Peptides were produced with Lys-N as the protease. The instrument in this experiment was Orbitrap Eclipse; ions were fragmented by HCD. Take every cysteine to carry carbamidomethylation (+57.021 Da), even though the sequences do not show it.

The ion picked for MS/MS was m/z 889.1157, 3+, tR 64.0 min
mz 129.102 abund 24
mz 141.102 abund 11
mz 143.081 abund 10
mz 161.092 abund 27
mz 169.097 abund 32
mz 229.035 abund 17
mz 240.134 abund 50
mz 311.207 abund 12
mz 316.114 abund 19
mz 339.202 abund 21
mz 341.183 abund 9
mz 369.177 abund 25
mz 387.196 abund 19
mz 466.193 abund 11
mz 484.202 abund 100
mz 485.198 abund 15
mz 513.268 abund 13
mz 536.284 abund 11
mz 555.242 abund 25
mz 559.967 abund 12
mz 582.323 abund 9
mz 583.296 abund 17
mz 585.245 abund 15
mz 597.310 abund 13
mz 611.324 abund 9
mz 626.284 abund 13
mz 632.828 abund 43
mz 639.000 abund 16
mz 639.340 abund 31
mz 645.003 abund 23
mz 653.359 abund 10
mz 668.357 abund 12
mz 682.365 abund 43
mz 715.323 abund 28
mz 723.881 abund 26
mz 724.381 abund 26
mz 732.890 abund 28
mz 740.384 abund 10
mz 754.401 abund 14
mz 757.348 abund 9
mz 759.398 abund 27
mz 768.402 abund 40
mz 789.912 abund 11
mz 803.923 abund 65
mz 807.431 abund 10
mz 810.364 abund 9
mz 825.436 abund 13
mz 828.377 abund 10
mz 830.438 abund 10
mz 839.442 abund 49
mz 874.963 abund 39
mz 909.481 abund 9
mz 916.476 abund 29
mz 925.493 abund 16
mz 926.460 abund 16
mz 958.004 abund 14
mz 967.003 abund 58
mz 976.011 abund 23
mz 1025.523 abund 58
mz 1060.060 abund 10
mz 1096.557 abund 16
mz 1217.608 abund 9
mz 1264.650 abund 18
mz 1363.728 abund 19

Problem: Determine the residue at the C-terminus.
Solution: A, alanine.

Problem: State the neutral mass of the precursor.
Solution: In daltons, 2664.325, from (m/z − 1.00728) × 3.

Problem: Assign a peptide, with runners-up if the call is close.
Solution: KEEPKQADVPAAVTAAAATTPAAEDAAA (99%)

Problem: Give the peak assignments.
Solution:
y2 +AA 161.092
y8 715.323
b6 740.384
b8 +AD 926.460
b9 +V 1025.523
b9^2 513.268
b11^2 +PA 597.310
b12 +A 1264.650
b12^2 632.828
b13 +V 1363.728
b13^2 682.365
b14^2 +T 732.890
b15^2 +A 768.402
b16^2 +A 803.923
b17^2 +A 839.442
b18^2 +A 874.963
b19^2 +T 925.493
b20^2 +T 976.011
b22^2 +PA 1060.060
b25^2 +AED 1217.608
y2-H2O 143.081
b2-H2O 240.134
b3-H2O 369.177
b14-H2O^2 723.881
b14-NH3^2 724.381
b15-H2O^2 759.398
b17-H2O^2 830.438
b19-H2O^2 916.476
b20-H2O^2 967.003
internal PA-CO 141.102
internal PA 169.097
internal AED 316.114
internal VPAA 339.202
internal TPAA 341.183
internal PAAED 484.202
internal PAAEDA 555.242